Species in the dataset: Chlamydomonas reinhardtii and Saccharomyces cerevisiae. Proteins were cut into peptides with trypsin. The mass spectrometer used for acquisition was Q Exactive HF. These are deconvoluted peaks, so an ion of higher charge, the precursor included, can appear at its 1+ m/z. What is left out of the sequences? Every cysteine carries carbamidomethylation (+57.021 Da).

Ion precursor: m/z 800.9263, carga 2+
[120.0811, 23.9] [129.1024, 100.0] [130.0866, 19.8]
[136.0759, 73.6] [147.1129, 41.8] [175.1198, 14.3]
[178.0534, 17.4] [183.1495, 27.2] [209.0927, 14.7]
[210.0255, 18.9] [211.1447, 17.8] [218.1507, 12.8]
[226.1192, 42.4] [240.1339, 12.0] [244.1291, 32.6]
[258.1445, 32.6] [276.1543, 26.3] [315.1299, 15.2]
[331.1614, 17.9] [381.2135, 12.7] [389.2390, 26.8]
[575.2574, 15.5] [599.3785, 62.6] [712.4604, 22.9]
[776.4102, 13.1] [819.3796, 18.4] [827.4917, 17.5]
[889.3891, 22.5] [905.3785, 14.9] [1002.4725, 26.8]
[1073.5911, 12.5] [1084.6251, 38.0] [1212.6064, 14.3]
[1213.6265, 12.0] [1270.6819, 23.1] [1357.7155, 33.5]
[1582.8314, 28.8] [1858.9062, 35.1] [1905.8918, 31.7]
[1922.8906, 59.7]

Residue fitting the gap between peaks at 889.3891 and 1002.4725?
The observed gap, 113.0834, agrees with the residue mass of leucine or isoleucine (L/I), 113.0841.

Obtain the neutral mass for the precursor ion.
With 1.00728 as the proton mass, (m/z − 1.00728) × 2 = 1599.838 Da.

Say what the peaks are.
147.1129 = y1; 276.1543 = y2; 389.2390 = y3; 599.3785 = y5; 712.4604 = y6; 827.4917 = y7; 1084.6251 = y10; 1270.6819 = y12; 1357.7155 = y13; 244.1291 = b2; 331.1614 = b3; 889.3891 = b9; 1002.4725 = b10; 1212.6064 = b12; 129.1024 = y1-H2O; 130.0866 = y1-NH3; 258.1445 = y2-H2O; 226.1192 = b2-H2O; 183.1495 = internal LP-CO; 211.1447 = internal LP

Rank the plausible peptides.
DKSGEGSIDLPIIEK
Estimated confidence: almost certain, 99%

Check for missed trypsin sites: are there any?
The chain stayed uncut after K2, which makes 1.

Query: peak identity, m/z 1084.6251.
m/z: 1084.6251 | Ion: y10 | Description: the last 10 residues (GSIDLPIIEK), charge 1+